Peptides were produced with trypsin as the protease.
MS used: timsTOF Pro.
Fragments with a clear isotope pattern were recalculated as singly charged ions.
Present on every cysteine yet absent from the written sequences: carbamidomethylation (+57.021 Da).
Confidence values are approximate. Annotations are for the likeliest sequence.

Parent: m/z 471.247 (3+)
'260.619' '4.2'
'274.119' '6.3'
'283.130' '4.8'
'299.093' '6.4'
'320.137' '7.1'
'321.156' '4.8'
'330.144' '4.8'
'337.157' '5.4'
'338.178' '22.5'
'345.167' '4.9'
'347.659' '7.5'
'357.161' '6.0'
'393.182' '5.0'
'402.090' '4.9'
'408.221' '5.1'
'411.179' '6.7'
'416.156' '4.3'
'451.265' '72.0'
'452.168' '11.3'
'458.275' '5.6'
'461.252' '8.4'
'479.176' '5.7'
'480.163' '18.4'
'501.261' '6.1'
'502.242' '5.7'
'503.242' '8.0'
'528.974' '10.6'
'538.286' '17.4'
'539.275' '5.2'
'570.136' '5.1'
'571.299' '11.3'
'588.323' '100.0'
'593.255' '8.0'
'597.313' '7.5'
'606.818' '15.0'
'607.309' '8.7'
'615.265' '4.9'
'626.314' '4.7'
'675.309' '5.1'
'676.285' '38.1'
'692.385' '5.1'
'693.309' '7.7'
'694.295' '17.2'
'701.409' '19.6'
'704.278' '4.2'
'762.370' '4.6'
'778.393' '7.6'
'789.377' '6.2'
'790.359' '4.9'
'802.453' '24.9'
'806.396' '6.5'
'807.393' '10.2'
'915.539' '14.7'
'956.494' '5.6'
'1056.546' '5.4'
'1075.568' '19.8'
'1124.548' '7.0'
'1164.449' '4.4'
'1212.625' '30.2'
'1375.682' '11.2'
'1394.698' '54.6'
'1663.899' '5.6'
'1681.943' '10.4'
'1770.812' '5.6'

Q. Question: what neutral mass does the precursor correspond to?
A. 1410.719 Da = 3 × (m/z − 1.00728).

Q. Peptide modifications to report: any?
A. None to report.

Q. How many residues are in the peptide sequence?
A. Residue count: 11.

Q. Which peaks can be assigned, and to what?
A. y2 +YR = 338.178, y3 +I = 451.265, y4 +H = 588.323, y5 +L = 701.409, y6 +T = 802.453, y7 +L = 915.539, y7++ = 458.275, y8 +C = 1075.568, y8++ = 538.286, y9 +H = 1212.625, y9++ = 606.818, b3 +QAH = 337.157, y2-NH3 = 321.156, y4-NH3 = 571.299, b3-NH3 = 320.137, b4-H2O = 479.176, b4-NH3 = 480.163, b6-H2O = 693.309, b6-NH3 = 694.295, b7-H2O = 806.396, b9-H2O = 1056.546, internal-CL = 274.119, internal-HCL = 411.179

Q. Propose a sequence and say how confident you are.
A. {"QAHCLTLHIYR": "99%"}